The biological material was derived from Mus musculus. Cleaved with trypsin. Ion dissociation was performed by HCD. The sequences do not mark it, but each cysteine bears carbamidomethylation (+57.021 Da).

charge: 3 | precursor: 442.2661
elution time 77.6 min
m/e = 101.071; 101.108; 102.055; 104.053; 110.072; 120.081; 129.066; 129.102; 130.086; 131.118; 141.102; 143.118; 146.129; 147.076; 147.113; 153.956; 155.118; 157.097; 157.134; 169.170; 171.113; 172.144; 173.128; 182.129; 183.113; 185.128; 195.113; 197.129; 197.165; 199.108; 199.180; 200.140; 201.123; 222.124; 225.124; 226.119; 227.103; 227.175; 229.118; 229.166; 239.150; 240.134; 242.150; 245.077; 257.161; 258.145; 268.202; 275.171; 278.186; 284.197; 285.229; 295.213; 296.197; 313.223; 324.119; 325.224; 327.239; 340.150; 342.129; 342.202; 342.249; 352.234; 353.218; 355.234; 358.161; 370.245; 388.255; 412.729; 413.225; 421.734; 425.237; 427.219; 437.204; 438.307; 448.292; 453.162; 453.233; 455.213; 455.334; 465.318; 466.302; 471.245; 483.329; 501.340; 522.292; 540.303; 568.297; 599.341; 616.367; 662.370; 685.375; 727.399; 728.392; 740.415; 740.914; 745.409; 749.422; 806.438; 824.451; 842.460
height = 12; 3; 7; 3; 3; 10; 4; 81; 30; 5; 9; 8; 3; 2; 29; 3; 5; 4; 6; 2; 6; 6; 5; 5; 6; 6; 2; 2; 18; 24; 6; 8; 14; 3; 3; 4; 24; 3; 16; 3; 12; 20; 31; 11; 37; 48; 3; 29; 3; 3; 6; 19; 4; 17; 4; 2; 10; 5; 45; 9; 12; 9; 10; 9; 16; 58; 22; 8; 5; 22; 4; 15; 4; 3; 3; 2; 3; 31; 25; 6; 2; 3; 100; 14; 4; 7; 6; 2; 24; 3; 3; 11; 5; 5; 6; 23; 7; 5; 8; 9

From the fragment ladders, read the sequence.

Taking the precursor at m/z 442.2661 with its charge of 3+, we get a neutral mass of 1323.776 Da.

y series, reading in from the C-terminus, initial value water plus a proton (19.018):
y1 147.113: +128.095 = K
y2 275.171: +128.058 = Q
y3 388.255: +113.084 = L/I
y4 501.340: +113.085 = L/I
y5 616.367: +115.027 = D
y6 745.409: +129.042 = E
y7 842.460: +97.051 = P
Step from the last y ion to MH+: 482.32 = residues not identified by this step

From the N-terminus, the b series, with one proton (1.007) as its origin:
b2 200.140: +199.133 = a gap (could be A + K, in either order)
b3 313.223: +113.083 = L/I
b4 370.245: +57.022 = G
b5 483.329: +113.084 = L/I
b ion 824.451: +341.122 = residues not identified by this step

Combined: (199.133 Da)LGLPEDLLQK. These steps give only the mass of each gap. Any L could be I.

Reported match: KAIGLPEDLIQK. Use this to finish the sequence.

KA accounts for the 199.133 gap (calc. 199.132).
Peptide mass: 1323.776 Da (calculated).

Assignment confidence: high
Peak labels: b5 = 483.329 | y1-H2O = 129.102 | b4 = 370.245 | y2-NH3 = 258.145 | int(PED) = 342.129 | y2-H2O = 257.161 | int(LPED) = 455.213 | int(IQ) = 242.150 | y1-NH3 = 130.086 | y2 = 275.171 | y1 = 147.113 | a5 = 455.334 | int(PE) = 227.103 | y5 = 616.367 | int(PE-CO) = 199.108 | y6 = 745.409 | y7++ = 421.734 | y3 = 388.255 | b3-H2O = 295.213 | b3 = 313.223 | int(DL) = 229.118 | int(EDL) = 358.161 | int(DL-CO) = 201.123 | y4 = 501.340 | imm. Q = 101.071 | a4 = 342.249 | int(ED) = 245.077 | y6-H2O = 727.399 | b4-NH3 = 353.218 | y7 = 842.460 | int(DLI) = 342.202 | int(LIQ) = 355.234 | b4-H2O = 352.234 | b2 = 200.140 | int(IG-CO) = 143.118 | b8++ = 412.729 | b8 = 824.451 | imm. E = 102.055 | int(PEDLI) = 568.297 | b5-H2O = 465.318 | a3 = 285.229 | int(LI-CO) = 199.180 | int(IG) = 171.113 | int(AI) = 185.128 | a2 = 172.144 | b2-NH3 = 183.113 | int(AI-CO) = 157.134 | int(EDL-H2O) = 340.150 | b2-H2O = 182.129 | y7-NH3++ = 413.225 | b8-H2O = 806.438 | b3-NH3 = 296.197 | int(PED-H2O) = 324.119 | int(IGL) = 284.197 | int(EDLI) = 471.245 | a1 = 101.108 | int(LI) = 227.175 | y5-NH3 = 599.341 | b5-NH3 = 466.302